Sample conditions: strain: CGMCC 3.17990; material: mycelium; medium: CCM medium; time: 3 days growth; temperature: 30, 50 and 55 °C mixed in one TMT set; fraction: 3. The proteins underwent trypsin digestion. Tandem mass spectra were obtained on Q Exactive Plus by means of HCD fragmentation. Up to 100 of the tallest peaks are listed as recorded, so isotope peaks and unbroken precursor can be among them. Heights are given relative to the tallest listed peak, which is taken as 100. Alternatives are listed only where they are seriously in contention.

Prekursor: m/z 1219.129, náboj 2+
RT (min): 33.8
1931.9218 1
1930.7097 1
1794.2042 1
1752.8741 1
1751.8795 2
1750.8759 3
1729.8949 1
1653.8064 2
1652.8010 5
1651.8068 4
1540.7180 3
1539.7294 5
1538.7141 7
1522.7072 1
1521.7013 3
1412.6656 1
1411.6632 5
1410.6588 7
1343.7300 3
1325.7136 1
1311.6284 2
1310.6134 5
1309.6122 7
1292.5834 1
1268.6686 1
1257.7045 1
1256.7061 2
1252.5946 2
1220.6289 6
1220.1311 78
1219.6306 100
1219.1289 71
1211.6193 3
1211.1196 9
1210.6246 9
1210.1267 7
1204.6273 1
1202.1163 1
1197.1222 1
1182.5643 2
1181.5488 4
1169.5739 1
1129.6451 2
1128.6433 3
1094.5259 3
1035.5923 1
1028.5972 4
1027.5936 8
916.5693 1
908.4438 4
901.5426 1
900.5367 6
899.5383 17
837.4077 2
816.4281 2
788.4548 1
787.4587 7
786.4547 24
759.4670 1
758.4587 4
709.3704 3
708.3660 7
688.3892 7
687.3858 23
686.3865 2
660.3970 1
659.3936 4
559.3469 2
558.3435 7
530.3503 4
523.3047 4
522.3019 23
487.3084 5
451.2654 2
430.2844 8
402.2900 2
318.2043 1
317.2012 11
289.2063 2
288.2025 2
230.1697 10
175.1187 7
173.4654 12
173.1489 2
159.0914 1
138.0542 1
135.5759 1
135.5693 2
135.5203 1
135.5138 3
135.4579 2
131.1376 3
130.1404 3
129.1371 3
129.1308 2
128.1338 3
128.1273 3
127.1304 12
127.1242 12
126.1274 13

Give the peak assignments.
175.1187 = y1 | 288.2025 = y2 | 451.2654 = y3 | 522.3019 = y4 | 708.3660 = y6 | 837.4077 = y7 | 908.4438 = y8 | 1094.5259 = y9 | 1181.5488 = y10 | 1252.5946 = y11 | 1309.6122 = y12 | 1410.6588 = y13 | 1538.7141 = y14 | 1651.8068 = y15 | 1750.8759 = y16 | 317.2012 = b1 | 430.2844 = b2 | 487.3084 = b3 | 558.3435 = b4 | 687.3858 = b5 | 786.4547 = b6 | 899.5383 = b7 | 1027.5936 = b8 | 1128.6433 = b9 | 1256.7061 = b11 | 1343.7300 = b12 | 1729.8949 = b15 | 1292.5834 = y12-NH3 | 1521.7013 = y14-NH3 | 1325.7136 = b12-H2O | 289.2063 = a1 | 402.2900 = a2 | 530.3503 = a4 | 659.3936 = a5 | 758.4587 = a6 | 1210.1267 = p-H2O²⁺ | 1219.1289 = p²⁺ | 159.0914 = imm(W) | 230.1697 = tag ion | 126.1274 = reporter ion | 127.1242 = reporter ion | 127.1304 = reporter ion | 128.1273 = reporter ion | 128.1338 = reporter ion | 129.1308 = reporter ion | 129.1371 = reporter ion | 130.1404 = reporter ion | 131.1376 = reporter ion | 318.2043 = b1 isotope | 523.3047 = y4 isotope | 559.3469 = b4 isotope | 660.3970 = a5 isotope | 688.3892 = b5 isotope | 709.3704 = y6 isotope | 759.4670 = a6 isotope | 787.4587 = b6 isotope | 900.5367 = b7 isotope | 901.5426 = b7 2nd isotope | 1028.5972 = b8 isotope | 1129.6451 = b9 isotope | 1210.6246 = p-H2O²⁺ isotope | 1211.1196 = p-H2O²⁺ 2nd isotope | 1211.6193 = p-H2O²⁺ 3rd isotope | 1219.6306 = p²⁺ isotope | 1220.1311 = p²⁺ 2nd isotope | 1220.6289 = p²⁺ 3rd isotope | 1257.7045 = b11 isotope | 1310.6134 = y12 isotope | 1411.6632 = y13 isotope | 1412.6656 = y13 2nd isotope | 1522.7072 = y14-NH3 isotope | 1539.7294 = y14 isotope | 1652.8010 = y15 isotope | 1653.8064 = y15 2nd isotope | 1751.8795 = y16 isotope | 1752.8741 = y16 2nd isotope

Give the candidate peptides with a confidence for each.
[TMT6plex]-SLGAEVIQTGASWAEADAYLR
Chance of being right: 99%

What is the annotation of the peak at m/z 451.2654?
The ion y3 accounts for m/z 451.2654: the last 3 residues (YLR), charge 1+.

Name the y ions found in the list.
y1, y2, y3, y4, y6, y7, y8, y9, y10, y11, y12, y13, y14, y15 and y16.

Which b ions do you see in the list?
b1, b2, b3, b4, b5, b6, b7, b8, b9, b11, b12 and b15.